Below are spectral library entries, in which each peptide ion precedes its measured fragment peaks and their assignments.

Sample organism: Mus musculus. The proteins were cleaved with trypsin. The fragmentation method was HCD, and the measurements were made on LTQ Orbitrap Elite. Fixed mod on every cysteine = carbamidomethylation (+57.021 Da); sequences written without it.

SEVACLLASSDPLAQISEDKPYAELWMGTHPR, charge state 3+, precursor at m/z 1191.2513
129.102 ... 11%
175.119 ... 12% = y1
178.284 ... 93%
217.082 ... 49% = b2
232.075 ... 11% = internal-AC
272.172 ... 18% = y2
274.122 ... 15% = internal-CL
316.150 ... 45% = b3
345.158 ... 16% = internal-ACL
387.192 ... 29% = b4
389.181 ... 17%
410.241 ... 12% = internal-PLAQ
432.245 ... 12%
458.243 ... 10% = internal-ACLL
467.287 ... 12%
467.789 ... 13%
547.216 ... 19% = b5
551.281 ... 11%
557.310 ... 11%
567.298 ... 18% = y5
569.301 ... 11%
569.397 ... 11%
632.302 ... 10% = a6
642.295 ... 23% = b6-18
660.304 ... 27% = b6
698.338 ... 18% = y6
755.382 ... 17% = b7-18
773.386 ... 20% = b7
854.429 ... 14%
883.444 ... 12%
884.425 ... 13% = y7
937.534 ... 49%
959.453 ... 12%
997.498 ... 18% = y8
1050.500 ... 12%
1115.541 ... 16%
1126.541 ... 12% = y9
1172.565 ... 11%
1185.575 ... 24% = parent-17^3
1186.555 ... 11%
1195.622 ... 12%
1198.578 ... 16%
1199.242 ... 11%
1204.264 ... 11%
1204.580 ... 42%
1211.593 ... 13% = y21-17^2
1220.107 ... 100% = y21^2
1277.615 ... 19% = y22^2
1321.133 ... 44% = y23^2
1356.136 ... 11% = y24-17^2
1364.652 ... 85% = y24^2
1391.660 ... 23% = y25-17^2
1400.168 ... 77% = y25^2
1456.708 ... 67% = y26^2
1513.253 ... 22% = y27^2
1513.751 ... 49% = y27^2 M+1
1514.700 ... 11%
1562.253 ... 13%
1585.781 ... 27% = y13
1593.250 ... 16% = y28^2
1593.771 ... 25%
1629.270 ... 12%
1807.384 ... 15%
1916.882 ... 15% = y16
Conf.: 99%